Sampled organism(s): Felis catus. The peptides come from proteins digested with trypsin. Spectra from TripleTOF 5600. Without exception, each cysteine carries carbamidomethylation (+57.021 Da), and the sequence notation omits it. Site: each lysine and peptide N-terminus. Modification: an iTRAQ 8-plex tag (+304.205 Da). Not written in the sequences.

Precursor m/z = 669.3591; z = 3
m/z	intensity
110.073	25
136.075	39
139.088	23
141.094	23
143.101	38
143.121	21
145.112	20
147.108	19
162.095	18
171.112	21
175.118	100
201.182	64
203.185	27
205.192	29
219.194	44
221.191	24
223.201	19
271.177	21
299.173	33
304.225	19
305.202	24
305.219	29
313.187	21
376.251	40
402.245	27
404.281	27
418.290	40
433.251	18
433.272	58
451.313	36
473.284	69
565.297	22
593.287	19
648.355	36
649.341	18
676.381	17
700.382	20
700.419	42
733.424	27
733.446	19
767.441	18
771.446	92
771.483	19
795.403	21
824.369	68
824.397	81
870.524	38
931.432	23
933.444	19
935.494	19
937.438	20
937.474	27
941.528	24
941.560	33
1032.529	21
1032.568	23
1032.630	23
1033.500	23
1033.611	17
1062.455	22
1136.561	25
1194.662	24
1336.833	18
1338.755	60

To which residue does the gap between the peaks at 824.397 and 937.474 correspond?
The residue mass of leucine or isoleucine (L/I) is 113.084, which matches the gap of 113.077.

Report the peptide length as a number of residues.
Its length is 17 residues.

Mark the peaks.
175.118  y(1)
271.177  y(2)-NH3
299.173  internal-GLQ
313.187  internal-LQA
402.245  y(4)
433.272  b(1)
473.284  y(5)
565.297  a(2)
700.419  y(7)
771.446  y(8)
824.397  b(5)
870.524  y(9)
937.474  b(6)
941.560  y(10)
1136.561  b(8)

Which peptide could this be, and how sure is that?
QCSSGLQAVANIAGGIR (prob. 0.99)

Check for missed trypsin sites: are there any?
No site was missed.